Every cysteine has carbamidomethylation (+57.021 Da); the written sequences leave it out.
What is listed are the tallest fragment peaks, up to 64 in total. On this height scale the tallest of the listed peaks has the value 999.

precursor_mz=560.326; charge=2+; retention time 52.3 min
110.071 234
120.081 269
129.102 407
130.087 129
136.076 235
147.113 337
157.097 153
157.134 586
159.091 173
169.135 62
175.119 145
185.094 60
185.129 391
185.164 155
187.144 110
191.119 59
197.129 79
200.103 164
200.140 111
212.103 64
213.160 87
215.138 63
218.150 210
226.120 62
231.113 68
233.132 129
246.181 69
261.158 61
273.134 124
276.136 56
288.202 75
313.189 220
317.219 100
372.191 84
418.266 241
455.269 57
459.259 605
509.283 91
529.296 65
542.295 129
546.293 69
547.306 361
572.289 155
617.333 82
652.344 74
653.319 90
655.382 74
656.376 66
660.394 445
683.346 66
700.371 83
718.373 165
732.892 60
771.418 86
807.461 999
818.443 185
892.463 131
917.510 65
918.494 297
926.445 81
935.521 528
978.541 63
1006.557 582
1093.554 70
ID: IAQFLETVAK
ID confidence: confident, 99%
Other candidates: nothing close
Molecular formula: C52H86N12O15; Theoretical neutral mass: 1118.6336 Da; Share of listed intensity explained: 63%; From protein: Midasin (Mdn1, A2ANY6); Organism: Mus musculus; Precursor neutral mass: 1118.637 Da; Stretches of unproven order: none
Labelled peaks: 147.113 is y1; 218.150 is y2; 317.219 is y3; 418.266 is y4; 547.306 is y5; 660.394 is y6; 807.461 is y7; 935.521 is y8; 1006.557 is y9; 185.129 is b2; 313.189 is b3; 129.102 is y1-H2O; 130.087 is y1-NH3; 200.140 is y2-H2O; 529.296 is y5-H2O; 917.510 is y8-H2O; 918.494 is y8-NH3; 459.259 is y8-H2O++; 157.134 is a2; 200.103 is int. AQ; 261.158 is int. FL; 276.136 is int. QF; 120.081 is Imm-F

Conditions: The sample derives from Mus musculus. Recorded for this sample: material: primary myoblasts; genotype: floxed control (Tnf flox); time: 2 days differentiation; extract: nuclear protein fraction. The proteins were cleaved with trypsin. Spectra from Orbitrap Exploris 480, fragmentation method HCD.